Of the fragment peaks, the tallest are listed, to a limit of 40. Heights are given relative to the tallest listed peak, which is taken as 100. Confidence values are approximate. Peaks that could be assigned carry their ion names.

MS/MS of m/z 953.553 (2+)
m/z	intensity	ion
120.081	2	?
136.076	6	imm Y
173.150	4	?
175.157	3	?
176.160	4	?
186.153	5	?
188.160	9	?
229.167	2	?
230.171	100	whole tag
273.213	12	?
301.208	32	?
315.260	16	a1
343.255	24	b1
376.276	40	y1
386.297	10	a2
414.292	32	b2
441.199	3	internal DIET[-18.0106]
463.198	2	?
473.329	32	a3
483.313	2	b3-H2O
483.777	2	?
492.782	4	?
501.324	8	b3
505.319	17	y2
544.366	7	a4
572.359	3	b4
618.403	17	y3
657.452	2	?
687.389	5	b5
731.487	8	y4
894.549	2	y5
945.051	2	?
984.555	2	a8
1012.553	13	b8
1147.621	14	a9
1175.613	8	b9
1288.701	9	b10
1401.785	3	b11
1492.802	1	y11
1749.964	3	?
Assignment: [+229.1629]-LASADIET[-18.0106]YLLEK[+229.1629] - 45% / [+229.1629]-LASADIE[-18.0106]TYLLEK[+229.1629] - 40%
Same sequence; the site is what is uncertain.

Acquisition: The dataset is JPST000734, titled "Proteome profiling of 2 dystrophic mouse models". Organism: Mus musculus. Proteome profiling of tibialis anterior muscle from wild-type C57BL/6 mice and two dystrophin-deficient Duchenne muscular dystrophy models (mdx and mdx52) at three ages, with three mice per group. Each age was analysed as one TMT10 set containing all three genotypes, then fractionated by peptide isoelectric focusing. Experimental condition: strain: C57BL/6 background; material: tibialis anterior muscle; health: mixed: healthy and Duchenne muscular dystrophy models; time: 80 weeks of age; multiplexed genotypes: wild type, mdx, mdx52 (3 mice each); fraction: IEF fraction 57. The proteins underwent trypsin digestion. MS2 spectra: HCD, acquired on Q Exactive.